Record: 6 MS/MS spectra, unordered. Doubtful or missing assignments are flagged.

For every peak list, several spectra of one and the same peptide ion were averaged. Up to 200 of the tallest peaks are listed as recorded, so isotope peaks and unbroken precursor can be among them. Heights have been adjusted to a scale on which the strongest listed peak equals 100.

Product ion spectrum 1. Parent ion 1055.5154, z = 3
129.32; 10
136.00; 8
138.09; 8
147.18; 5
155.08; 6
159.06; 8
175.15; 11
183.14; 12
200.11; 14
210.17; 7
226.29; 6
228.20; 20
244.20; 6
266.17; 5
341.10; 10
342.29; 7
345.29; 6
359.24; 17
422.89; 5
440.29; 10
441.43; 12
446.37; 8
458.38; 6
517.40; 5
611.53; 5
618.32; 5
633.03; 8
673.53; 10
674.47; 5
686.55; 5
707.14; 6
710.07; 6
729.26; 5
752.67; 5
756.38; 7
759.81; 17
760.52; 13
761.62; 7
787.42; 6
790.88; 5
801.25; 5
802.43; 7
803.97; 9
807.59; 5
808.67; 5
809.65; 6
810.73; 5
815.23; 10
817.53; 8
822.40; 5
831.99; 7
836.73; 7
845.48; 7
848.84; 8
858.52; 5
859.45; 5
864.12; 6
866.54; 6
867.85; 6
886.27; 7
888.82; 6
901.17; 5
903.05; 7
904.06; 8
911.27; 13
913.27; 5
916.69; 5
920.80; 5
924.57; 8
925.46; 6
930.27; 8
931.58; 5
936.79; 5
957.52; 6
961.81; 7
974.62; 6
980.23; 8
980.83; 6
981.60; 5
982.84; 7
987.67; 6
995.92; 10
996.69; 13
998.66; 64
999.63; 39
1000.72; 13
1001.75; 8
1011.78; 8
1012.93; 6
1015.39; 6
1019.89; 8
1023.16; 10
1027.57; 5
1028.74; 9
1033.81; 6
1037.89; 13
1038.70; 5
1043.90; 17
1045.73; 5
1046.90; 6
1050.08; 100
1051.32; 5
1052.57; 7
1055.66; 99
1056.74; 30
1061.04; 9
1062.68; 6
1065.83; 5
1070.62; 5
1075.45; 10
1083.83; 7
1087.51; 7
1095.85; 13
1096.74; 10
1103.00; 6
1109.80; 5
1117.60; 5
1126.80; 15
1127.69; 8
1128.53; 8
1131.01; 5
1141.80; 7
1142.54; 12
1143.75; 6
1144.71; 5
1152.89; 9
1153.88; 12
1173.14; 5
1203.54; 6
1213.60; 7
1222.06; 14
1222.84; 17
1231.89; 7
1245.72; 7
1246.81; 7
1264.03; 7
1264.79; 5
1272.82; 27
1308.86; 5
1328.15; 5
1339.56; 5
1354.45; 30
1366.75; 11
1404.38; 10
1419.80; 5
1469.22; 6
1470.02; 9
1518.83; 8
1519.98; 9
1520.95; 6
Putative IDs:
* QVMVYTHDSIGLGEDGPTHQ(deam)PVEQVASLR (confidence 98%)
Assigned peaks: 175.15 (y1), 200.11 (a2), 228.20 (b2), 341.10 (b3-H2O), 359.24 (b3), 440.29 (b4-H2O), 446.37 (y4), 458.38 (b4), 633.03 (y11^2), 673.53 (y6), 674.47 (y6+i), 760.52 (y14^2), 802.43 (y7), 815.23 (y23^3 or b15-NH3^2), 911.27 (y17^2), 974.62 (b8), 995.92 (y19^2), 998.66 (y9), 999.63 (y9+i), 1019.89 (b19^2), 1153.88 (y22^2), 1222.06 (y23^2), 1272.82 (y24^2), 1354.45 (y25^2), 1518.83 (y28^2), 1519.98 (y14), 1520.95 (y14+i)

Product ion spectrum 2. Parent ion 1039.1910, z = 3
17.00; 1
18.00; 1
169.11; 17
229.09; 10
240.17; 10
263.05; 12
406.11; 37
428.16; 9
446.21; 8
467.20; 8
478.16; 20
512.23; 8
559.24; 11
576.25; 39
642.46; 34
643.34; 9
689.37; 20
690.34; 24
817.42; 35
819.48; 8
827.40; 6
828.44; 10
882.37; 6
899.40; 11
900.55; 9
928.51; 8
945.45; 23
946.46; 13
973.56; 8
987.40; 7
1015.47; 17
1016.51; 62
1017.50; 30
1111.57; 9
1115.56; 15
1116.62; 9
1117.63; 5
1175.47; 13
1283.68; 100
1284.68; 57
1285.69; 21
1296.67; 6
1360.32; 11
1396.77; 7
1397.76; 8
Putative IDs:
* LNMAENATAVLSVEEM(ox)LPAVAQGAIGIAC(cam)R (confidence 90%)
Assigned peaks: 406.11 (y3), 559.24 (b5), 576.25 (y5), 642.46 (y13^2), 689.37 (y6), 817.42 (y8), 827.40 (b8-H2O), 899.40 (b9-NH3), 928.51 (y9-NH3), 945.45 (y9), 946.46 (y9+i), 987.40 (a10), 1015.47 (b10), 1016.51 (y10), 1017.50 (y10+i), 1111.57 (b11-NH3), 1115.56 (y11), 1116.62 (y11+i), 1283.68 (y13), 1284.68 (y13+i), 1296.67 (b13-H2O), 1396.77 (y14)

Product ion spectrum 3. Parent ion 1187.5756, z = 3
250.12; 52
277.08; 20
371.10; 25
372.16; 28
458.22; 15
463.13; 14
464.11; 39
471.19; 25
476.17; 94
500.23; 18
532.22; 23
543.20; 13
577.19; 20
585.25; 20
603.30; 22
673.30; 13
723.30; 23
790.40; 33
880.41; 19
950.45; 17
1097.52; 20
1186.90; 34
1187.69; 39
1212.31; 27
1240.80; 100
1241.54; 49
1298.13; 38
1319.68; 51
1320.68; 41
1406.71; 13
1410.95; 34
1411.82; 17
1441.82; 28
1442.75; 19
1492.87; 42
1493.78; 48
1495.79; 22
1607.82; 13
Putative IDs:
* NYGELYNILGWGEEYFAVN(deam)TEGHLSVKPFGR (confidence 75%)
* NYGELYN(deam)ILGWGEEYFAVNTEGHLSVKPFGR (confidence 10%)
Assigned peaks (first sequence): 250.12 (a2), 458.22 (y4-H2O), 464.11 (b4), 476.17 (y4), 577.19 (b5), 723.30 (b6-NH3), 790.40 (y7), 880.41 (y16^2), 950.45 (b8-NH3), 1097.52 (y10), 1212.31 (y21^2), 1240.80 (y22^2), 1298.13 (y23^2), 1410.95 (y25^2), 1492.87 (y26^2)

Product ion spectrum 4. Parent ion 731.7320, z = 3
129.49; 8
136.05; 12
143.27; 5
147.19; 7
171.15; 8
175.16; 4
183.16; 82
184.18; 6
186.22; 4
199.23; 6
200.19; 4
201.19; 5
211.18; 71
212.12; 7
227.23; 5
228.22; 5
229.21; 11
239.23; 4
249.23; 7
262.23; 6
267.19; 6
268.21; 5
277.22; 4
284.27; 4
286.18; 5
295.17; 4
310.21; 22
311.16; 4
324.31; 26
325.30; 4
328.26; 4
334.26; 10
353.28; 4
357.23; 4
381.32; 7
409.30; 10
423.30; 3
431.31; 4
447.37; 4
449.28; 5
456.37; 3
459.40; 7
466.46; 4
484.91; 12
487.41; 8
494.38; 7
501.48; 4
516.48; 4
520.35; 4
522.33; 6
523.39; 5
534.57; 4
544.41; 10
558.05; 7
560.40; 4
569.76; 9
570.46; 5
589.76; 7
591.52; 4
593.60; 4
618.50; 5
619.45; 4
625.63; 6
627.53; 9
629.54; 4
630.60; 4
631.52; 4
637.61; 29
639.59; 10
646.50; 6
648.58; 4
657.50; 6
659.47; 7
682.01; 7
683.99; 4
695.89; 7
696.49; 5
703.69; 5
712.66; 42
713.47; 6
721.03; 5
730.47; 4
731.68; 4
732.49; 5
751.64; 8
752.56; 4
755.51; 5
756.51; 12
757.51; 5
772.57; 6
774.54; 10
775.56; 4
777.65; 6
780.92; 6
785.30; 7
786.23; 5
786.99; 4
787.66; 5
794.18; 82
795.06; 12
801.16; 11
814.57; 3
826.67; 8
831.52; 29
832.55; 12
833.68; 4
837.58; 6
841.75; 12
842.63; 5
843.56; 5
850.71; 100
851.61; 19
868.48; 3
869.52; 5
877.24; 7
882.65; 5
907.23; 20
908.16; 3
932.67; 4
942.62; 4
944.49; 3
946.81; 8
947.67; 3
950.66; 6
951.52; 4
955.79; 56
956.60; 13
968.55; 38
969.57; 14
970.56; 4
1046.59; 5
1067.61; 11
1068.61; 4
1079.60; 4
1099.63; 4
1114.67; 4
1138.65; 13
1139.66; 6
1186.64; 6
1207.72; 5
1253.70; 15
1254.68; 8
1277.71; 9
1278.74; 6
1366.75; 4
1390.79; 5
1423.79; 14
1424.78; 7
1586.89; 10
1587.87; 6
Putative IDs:
* LGIPIIYGIDAVHGHNNVYK (confidence 99%)
Assigned peaks: 136.05 (imm. Y), 147.19 (y1), 171.15 (b2), 284.27 (b3), 310.21 (y2), 381.32 (b4), 409.30 (y3), 484.91 (y8^2), 494.38 (b5), 569.76 (y10^2), 627.53 (y11^2), 637.61 (y17^3), 682.01 (b13^2), 683.99 (y12^2), 712.66 (y13^2), 756.51 (y6-H2O), 774.54 (y6), 775.56 (y6+i), 794.18 (y14^2), 831.52 (y7), 832.55 (y7+i), 850.71 (y15^2), 907.23 (y16^2), 942.62 (b18^2), 955.79 (y17^2), 968.55 (y8), 969.57 (y8+i), 1067.61 (y9), 1068.61 (y9+i), 1138.65 (y10), 1139.66 (y10+i), 1253.70 (y11), 1254.68 (y11+i), 1366.75 (y12), 1423.79 (y13), 1424.78 (y13+i), 1586.89 (y14), 1587.87 (y14+i)

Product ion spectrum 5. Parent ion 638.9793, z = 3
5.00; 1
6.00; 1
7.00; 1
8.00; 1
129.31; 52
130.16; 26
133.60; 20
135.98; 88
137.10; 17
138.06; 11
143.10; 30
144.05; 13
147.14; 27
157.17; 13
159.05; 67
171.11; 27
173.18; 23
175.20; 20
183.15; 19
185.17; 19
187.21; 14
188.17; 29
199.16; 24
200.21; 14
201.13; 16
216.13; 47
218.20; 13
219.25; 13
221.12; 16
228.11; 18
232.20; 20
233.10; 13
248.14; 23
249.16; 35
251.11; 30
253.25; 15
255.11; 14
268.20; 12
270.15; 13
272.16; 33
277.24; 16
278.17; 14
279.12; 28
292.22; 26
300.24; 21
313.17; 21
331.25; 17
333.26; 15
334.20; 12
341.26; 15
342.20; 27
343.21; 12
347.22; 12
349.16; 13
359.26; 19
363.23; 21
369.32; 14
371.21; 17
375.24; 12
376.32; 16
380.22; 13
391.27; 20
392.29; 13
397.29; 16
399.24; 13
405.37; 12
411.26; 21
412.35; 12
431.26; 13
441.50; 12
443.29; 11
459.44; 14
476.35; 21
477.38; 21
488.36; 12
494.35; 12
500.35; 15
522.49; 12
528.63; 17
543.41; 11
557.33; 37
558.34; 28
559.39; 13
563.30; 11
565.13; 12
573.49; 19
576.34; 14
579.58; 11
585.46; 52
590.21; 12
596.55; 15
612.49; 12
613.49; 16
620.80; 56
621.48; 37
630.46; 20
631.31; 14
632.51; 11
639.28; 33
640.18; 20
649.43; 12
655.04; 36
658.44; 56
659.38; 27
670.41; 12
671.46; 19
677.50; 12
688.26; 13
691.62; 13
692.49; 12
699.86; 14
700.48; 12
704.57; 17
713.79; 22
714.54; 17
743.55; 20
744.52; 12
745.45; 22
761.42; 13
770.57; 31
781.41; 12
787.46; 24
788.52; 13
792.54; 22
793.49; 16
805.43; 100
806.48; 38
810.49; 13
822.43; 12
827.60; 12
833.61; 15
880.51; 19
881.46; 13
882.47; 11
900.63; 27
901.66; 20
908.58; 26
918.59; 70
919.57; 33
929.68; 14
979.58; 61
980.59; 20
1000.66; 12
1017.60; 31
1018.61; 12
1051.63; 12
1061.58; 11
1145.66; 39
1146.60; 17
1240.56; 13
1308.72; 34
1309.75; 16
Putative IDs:
* NTDYIYGAVIFTGHDTK (confidence 99%)
Assigned peaks: 135.98 (imm. Y), 147.14 (y1), 188.17 (a2), 199.16 (b2-NH3), 216.13 (b2), 248.14 (y2), 313.17 (b3-H2O), 331.25 (b3), 363.23 (y3), 500.35 (y4), 557.33 (y5), 573.49 (y11^2), 655.04 (y12^2), 658.44 (y6), 659.38 (y6+i), 787.46 (y7-H2O), 788.52 (y7-H2O+i), 805.43 (y7), 806.48 (y7+i), 918.59 (y8), 919.57 (y8+i), 1017.60 (y9), 1018.61 (y9+i), 1145.66 (y11), 1146.60 (y11+i), 1308.72 (y12), 1309.75 (y12+i)

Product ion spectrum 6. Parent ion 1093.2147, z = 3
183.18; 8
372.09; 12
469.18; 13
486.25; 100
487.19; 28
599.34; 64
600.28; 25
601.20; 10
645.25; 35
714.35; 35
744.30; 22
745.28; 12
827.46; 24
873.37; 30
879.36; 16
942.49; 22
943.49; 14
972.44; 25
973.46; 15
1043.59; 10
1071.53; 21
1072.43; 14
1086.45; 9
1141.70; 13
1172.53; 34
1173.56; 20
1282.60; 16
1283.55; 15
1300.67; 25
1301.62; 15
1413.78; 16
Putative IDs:
* PFSEALVEVLYNMNQEIQTEDIDLPLTR (confidence 90%)
Assigned peaks: 372.09 (y3-NH3), 469.18 (y4-NH3), 486.25 (y4), 487.19 (y4+i), 599.34 (y5), 600.28 (y5+i), 645.25 (b6), 714.35 (y6), 744.30 (b7), 745.28 (b7+i), 827.46 (y7), 873.37 (b8), 942.49 (y8), 943.49 (y8+i), 972.44 (b9), 973.46 (b9+i), 1071.53 (y9), 1072.43 (y9+i), 1172.53 (y10), 1173.56 (y10+i), 1282.60 (b22^2 or y11-H2O), 1300.67 (y11), 1301.62 (y11+i), 1413.78 (y12)

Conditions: The analysed material came from Zea mays. Peptides were fragmented with HCD. Expect fragment mass errors of up to 0.5 m/z.